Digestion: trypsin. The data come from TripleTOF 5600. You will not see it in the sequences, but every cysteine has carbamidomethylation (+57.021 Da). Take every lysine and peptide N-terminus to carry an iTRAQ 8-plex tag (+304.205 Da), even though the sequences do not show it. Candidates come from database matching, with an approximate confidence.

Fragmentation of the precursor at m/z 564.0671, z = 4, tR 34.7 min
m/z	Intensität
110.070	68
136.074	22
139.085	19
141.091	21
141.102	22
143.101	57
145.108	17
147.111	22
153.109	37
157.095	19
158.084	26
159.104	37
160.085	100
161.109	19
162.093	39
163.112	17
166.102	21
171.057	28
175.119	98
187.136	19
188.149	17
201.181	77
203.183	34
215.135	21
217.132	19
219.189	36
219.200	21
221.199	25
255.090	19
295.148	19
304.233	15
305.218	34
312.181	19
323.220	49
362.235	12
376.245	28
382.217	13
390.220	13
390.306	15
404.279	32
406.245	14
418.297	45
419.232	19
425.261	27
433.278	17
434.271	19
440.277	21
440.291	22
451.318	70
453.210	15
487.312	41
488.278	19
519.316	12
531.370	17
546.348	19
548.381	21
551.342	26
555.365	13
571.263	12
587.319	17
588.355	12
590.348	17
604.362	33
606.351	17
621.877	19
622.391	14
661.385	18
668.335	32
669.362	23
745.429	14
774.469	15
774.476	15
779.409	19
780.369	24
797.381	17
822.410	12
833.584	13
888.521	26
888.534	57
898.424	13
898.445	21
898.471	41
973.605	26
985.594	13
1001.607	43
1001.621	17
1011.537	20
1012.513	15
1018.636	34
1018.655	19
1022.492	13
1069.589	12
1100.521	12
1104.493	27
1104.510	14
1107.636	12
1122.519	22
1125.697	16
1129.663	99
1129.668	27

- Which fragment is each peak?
  175.119 -> y1, 312.181 -> y2, 425.261 -> y3, 797.381 -> y6, 898.445 -> y7, 418.297 -> b1, 323.220 -> b3++, 774.476 -> b4, 888.521 -> b5, 1001.607 -> b6, 1129.663 -> b7, 621.877 -> b8++, 295.148 -> y2-NH3, 780.369 -> y6-NH3, 390.306 -> a1, 973.605 -> a6, 110.070 -> imm H

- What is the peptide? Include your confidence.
  LRAENLQLLTENELHR, 99%

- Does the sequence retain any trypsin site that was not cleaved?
  Missed sites: 1, after R2.

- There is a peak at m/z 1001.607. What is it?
  The ion b6 accounts for m/z 1001.607: the first 6 residues (LRAENL), charge 1+.

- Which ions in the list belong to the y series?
  y1, y2, y3, y6 and y7.